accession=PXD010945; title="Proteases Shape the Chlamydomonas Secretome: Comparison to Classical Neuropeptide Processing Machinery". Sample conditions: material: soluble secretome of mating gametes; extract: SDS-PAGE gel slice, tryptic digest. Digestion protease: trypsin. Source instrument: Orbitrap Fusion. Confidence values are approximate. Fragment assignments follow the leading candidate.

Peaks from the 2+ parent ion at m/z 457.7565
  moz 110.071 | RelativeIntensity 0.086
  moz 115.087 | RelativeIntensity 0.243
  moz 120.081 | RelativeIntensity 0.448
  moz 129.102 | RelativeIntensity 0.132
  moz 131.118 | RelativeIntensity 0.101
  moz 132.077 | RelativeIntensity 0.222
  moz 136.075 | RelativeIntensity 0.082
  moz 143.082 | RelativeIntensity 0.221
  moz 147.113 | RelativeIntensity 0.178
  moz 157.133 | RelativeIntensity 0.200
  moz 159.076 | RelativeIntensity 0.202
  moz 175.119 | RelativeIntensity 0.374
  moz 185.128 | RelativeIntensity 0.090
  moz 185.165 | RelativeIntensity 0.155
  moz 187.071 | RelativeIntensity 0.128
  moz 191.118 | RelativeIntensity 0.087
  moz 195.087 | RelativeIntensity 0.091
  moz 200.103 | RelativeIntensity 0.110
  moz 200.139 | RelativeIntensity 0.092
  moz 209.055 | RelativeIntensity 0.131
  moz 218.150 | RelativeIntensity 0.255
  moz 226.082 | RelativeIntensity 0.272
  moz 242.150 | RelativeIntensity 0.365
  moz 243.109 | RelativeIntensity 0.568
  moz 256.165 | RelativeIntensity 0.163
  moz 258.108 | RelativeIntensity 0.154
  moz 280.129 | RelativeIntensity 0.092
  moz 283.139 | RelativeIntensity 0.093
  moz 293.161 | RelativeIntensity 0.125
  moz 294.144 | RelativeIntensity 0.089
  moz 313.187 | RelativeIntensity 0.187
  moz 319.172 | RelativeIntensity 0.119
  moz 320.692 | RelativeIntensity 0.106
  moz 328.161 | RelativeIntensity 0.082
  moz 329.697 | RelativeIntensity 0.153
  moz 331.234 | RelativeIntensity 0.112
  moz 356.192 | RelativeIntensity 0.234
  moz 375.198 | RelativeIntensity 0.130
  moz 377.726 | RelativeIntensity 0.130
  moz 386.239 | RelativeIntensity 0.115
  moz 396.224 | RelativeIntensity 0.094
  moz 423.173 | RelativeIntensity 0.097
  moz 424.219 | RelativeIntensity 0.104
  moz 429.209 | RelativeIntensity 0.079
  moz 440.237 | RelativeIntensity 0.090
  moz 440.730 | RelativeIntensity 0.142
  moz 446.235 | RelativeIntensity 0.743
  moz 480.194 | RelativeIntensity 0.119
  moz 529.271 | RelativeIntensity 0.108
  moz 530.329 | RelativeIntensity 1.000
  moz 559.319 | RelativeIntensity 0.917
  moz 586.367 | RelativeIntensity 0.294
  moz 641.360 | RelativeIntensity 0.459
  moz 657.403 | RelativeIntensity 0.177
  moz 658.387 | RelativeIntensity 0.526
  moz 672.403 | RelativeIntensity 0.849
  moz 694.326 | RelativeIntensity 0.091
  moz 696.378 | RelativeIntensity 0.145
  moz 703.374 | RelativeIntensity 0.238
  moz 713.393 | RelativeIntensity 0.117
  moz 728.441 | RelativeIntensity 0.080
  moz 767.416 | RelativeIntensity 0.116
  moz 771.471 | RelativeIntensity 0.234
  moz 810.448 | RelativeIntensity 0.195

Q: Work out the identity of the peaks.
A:
  559.319 y5+
  672.403 y6+
  446.235 y4+
  243.109 b2+
  175.119 y1+
  226.082 b2-NH3+
  356.192 b3+
  256.165 internal LAA
  375.198 y3+
  429.209 y4-NH3+

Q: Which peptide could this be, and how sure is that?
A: NQLLAAER
Posterior probability: 0.99
Likely co-fragmented peptide: DAAAGAVLAR, charge 2, m/z 457.76; its peaks: b2+ 187.071, b3+ 258.108, y6+ 586.367, y7+ 657.403, y8+ 728.441